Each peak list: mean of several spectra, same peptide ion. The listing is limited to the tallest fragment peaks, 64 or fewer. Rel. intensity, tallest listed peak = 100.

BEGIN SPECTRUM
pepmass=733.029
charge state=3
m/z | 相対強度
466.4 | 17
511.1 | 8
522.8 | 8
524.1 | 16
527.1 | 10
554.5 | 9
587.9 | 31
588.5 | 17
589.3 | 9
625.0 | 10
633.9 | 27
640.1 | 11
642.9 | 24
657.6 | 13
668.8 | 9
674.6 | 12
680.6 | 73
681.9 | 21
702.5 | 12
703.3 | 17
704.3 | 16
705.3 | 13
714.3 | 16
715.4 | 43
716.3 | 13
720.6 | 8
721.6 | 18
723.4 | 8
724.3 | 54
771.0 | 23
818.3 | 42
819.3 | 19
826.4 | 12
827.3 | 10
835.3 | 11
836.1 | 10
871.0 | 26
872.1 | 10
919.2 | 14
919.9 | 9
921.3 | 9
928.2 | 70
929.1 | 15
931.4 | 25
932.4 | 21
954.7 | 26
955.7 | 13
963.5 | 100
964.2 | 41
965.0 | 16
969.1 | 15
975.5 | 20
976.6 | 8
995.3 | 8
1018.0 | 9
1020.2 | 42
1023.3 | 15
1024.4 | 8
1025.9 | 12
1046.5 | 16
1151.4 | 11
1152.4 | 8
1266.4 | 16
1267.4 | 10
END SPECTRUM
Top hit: SAIANAEHNDGADIDDLKVTK (confidence 0.99)
PTMs: none; Theoretical neutral mass: 2196.0659 Da; Protein's organism: Escherichia coli; Residues whose order the peaks leave open: S1-A2, N9-D10, G11-A12, D16-V19
Ion assignments: 466.4 = y8++ | 511.1 = b6-NH3+ | 587.9 = y11++ | 633.9 = b13++ | 680.6 = y19+++ | 702.5 = y13++ | 703.3 = y6+ | 771.0 = y14++ | 818.3 = y7+ | 819.3 = y7+ isotope | 835.3 = y15++ | 871.0 = y16++ | 928.2 = y17++ | 931.4 = y8+ | 963.5 = y18++ | 975.5 = b19++ | 995.3 = a10+ | 1020.2 = y19++ | 1023.3 = b10+ | 1024.4 = b10+ isotope | 1025.9 = b20++ | 1046.5 = y9+ | 1151.4 = b12+ | 1152.4 = b12+ isotope | 1266.4 = b13+ | 1267.4 = b13+ isotope

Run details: The sample was prepared from Escherichia coli. Which fragmentation method? CID. Fragments were measured at unit resolution, so match them within 0.5 m/z.